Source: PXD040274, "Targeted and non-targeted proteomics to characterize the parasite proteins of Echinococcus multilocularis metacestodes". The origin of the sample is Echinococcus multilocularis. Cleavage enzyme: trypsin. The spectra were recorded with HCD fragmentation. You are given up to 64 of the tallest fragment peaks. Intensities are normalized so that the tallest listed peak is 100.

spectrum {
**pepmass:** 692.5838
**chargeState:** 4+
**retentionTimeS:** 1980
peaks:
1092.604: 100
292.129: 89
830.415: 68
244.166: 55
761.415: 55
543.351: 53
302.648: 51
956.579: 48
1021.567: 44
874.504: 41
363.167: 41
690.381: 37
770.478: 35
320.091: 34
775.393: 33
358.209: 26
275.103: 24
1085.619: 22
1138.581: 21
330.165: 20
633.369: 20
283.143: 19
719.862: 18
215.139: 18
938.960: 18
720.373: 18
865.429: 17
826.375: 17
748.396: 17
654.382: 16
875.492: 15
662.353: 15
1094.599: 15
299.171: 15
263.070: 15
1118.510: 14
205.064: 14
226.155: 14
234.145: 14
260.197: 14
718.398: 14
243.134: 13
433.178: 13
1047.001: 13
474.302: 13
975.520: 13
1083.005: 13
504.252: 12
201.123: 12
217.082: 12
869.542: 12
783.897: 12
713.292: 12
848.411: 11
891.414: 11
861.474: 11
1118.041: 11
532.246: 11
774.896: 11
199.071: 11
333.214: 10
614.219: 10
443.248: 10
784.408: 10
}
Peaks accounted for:
m/z 244.166: y(2)
m/z 358.209: y(3)
m/z 633.369: y(5)
m/z 748.396: y(6)
m/z 861.474: y(7)
m/z 975.520: y(8)
m/z 1138.581: y(9)
m/z 662.353: y(11)++
m/z 719.862: y(12)++
m/z 783.897: y(13)++
m/z 865.429: y(14)++
m/z 938.960: y(15)++
m/z 1047.001: y(17)++
m/z 1118.041: y(19)++
m/z 433.178: b(4)
m/z 532.246: b(5)
m/z 226.155: y(2)-H2O
m/z 774.896: y(13)-H2O++
m/z 775.393: y(13)-NH3++
m/z 320.091: GM[+15.9949]D internal
Suggested sequence: IGM[+15.9949]DVAASEFYQDGKYNLDFKNPK via the M+1 peak (secure, 99%)
Modifications: oxidation on M3 | Chemical formula: C124H184N30O40S | Explained intensity: 26% | Bond coverage: 15 of 23 | Residues the ladder does not order: I1-D4, S8-E9, G14-K15, F20-K21, P23-K24